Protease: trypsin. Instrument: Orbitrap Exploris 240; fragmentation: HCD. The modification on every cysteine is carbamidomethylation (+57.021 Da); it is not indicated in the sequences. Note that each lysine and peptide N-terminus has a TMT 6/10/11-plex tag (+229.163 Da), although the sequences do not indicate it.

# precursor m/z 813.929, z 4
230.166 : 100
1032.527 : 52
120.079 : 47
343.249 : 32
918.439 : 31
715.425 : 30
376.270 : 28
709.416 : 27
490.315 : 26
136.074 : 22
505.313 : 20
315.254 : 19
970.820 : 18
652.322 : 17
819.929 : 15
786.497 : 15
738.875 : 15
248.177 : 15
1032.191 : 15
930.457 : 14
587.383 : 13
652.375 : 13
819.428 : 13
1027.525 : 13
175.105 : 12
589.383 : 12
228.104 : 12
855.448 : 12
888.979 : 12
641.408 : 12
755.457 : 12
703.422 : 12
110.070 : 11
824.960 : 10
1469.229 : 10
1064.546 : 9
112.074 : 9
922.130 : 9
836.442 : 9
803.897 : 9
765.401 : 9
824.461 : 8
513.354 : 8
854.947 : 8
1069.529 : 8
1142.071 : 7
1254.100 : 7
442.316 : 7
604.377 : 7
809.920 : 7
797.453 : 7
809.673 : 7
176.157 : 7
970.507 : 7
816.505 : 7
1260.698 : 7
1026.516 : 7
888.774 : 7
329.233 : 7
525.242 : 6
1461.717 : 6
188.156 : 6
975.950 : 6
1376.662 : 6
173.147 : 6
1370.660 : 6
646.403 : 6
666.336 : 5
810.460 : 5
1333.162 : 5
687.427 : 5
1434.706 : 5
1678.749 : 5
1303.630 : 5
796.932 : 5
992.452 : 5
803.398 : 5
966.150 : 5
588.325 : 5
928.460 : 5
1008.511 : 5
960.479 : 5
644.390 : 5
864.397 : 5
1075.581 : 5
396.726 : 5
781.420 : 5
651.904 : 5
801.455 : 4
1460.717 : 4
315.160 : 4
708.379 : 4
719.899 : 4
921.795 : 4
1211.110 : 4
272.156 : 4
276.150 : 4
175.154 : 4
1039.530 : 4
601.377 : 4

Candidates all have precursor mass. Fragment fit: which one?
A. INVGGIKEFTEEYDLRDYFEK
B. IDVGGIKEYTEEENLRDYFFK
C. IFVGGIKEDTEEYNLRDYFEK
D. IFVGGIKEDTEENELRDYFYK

Answer: C
Counting the matched b and y ions gives 6 for A, 3 for B, 22 for C and 19 for D.

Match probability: 99%
Peak assignments: 376.270 is y1 | 505.313 is y2 | 652.375 is y3 | 930.457 is y5 | 738.875 is y9²⁺ | 803.398 is y10²⁺ | 918.439 is y12²⁺ | 975.950 is y13²⁺ | 888.774 is y18³⁺ | 921.795 is y19³⁺ | 970.820 is y20³⁺ | 343.249 is b1 | 490.315 is b2 | 589.383 is b3 | 646.403 is b4 | 703.422 is b5 | 816.505 is b6 | 587.383 is b7²⁺ | 651.904 is b8²⁺ | 709.416 is b9²⁺ | 824.461 is b11²⁺ | 888.979 is b12²⁺ | 970.507 is b13²⁺ | 1027.525 is b14²⁺ | 1069.529 is y6-NH3 | 1211.110 is b17-NH3²⁺ | 315.254 is a1 | 809.673 is precursor-NH3⁴⁺ | 120.079 is F immonium | 136.074 is Y immonium | 230.166 is whole tag | 803.897 is y10²⁺ 13C | 809.920 is precursor-NH3⁴⁺ 13C | 824.960 is b11²⁺ 13C | 922.130 is y19³⁺ 13C